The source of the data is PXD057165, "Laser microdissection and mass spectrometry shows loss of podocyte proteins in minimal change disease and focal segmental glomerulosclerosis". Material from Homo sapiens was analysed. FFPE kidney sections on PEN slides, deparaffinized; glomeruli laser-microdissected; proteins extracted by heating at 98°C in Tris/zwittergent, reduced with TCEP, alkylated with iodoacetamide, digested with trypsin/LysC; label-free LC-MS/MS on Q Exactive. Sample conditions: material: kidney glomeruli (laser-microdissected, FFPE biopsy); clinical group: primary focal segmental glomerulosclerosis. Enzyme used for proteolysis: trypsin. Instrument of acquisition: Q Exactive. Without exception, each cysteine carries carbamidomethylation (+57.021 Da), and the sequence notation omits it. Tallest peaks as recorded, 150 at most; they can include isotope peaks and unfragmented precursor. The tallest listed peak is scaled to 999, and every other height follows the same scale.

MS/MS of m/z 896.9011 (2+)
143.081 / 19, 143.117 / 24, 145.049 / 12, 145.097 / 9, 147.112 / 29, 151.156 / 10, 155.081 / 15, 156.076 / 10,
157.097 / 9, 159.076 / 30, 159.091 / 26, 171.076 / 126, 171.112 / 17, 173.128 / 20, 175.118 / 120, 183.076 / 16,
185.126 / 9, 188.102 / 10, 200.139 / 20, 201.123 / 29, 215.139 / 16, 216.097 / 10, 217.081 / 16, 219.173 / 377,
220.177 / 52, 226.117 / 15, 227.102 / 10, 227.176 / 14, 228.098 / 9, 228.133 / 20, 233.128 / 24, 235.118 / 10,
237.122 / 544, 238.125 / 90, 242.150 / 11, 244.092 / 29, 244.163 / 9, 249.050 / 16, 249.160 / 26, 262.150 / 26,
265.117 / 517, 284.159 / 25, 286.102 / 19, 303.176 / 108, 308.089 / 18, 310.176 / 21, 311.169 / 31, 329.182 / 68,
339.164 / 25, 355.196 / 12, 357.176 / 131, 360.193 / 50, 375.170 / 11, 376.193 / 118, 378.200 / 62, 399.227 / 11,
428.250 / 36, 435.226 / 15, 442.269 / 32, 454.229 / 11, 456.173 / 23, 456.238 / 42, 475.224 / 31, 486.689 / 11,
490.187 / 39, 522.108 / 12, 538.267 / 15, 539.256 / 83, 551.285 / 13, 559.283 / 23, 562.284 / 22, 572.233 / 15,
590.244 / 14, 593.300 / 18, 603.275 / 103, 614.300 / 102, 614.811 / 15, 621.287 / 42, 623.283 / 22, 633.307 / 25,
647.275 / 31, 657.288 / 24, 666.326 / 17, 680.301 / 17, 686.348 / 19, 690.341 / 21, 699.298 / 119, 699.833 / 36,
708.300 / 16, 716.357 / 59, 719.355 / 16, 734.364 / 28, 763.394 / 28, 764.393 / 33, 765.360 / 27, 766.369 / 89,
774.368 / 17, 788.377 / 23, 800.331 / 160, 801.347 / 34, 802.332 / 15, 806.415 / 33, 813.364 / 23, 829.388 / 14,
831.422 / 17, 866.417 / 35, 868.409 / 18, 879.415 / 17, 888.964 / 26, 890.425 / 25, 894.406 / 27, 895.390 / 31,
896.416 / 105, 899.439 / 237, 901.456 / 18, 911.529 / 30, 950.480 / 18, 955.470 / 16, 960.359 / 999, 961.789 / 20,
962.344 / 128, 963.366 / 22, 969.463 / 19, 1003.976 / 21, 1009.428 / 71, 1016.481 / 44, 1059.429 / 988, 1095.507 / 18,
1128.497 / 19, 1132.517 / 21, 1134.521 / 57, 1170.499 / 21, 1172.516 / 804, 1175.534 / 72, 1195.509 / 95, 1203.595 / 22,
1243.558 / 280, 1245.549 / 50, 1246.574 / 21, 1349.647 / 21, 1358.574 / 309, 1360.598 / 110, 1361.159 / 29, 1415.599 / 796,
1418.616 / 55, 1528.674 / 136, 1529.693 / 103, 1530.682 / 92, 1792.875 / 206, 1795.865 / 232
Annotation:
175.118	y1+ +R
262.150	y2+ +S
376.193	y4+ +GG
539.256	y5+ +Y
800.331	y7+ +TC
960.359	y8+ +C
1059.429	y9+ +V
1172.516	y10+ +L
1243.558	y11+ +A
1358.574	y12+ +N[Deamidated]
1415.599	y13+ +G
708.300	y13++
1528.674	y14+ +L
265.117	b2+ +TY
378.200	b3+ +L
435.226	b4+ +G
621.287	b6+ +N[Deamidated]A
734.364	b7+ +L
360.193	b3-H2O+
603.275	b6-H2O+
716.357	b7-H2O+
237.122	a2+
143.117	LG-CO internal
171.112	LG internal
185.126	AL internal
244.092	GN[Deamidated]A internal
357.176	LGN[Deamidated]A internal
238.125	a2+ isotope
Top candidate: TYLGN[Deamidated]ALVCTCYGGSR
ID confidence: confident
Alternatives: none
Elemental formula: C75H117N21O26S2; Theoretical neutral mass: 1791.7920 Da; Taxon: Homo sapiens; Precursor neutral mass: 1791.788 Da